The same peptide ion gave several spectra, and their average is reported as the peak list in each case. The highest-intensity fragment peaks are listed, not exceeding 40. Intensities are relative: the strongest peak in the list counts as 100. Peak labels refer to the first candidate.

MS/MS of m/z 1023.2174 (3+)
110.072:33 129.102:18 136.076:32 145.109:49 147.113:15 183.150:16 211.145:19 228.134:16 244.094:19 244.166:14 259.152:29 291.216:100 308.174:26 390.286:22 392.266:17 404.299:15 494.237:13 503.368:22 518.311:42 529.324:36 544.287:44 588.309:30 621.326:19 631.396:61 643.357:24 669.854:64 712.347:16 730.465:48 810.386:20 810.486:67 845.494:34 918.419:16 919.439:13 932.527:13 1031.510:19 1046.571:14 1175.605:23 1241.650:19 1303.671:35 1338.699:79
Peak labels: 110.07 = imm. H | 136.08 = imm. Y | 145.11 = tag ion | 183.15 = internal-PI-28 | 211.15 = internal-PI | 228.13 = internal-IN | 244.09 = internal-NE | 291.22 = y1 | 308.17 = b1 | 392.27 = y2 | 518.31 = b3 | 529.32 = y3 | 621.33 = y9(2+) | 631.40 = b4 | 669.85 = y10(2+) | 730.47 = b5 | 845.49 = b6 | 918.42 = y6 | 932.53 = b7 | 1031.51 = y7 | 1046.57 = b8 | 1175.61 = b9 | 1241.65 = y9 | 1303.67 = b10 | 1338.70 = y10
Likeliest peptide: [iTRAQ4plex]-YPIIVDSNEQILSLPPIINC[Carbamidomethyl]DHTK[iTRAQ4plex]
Match confidence: 0.99
Mods: an iTRAQ 4-plex tag on the N-terminus, carbamidomethylation on C20 and an iTRAQ 4-plex tag on K24 | Intensity explained: 70%

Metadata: The biological material was derived from Plasmodium falciparum. Ion dissociation was performed by HCD.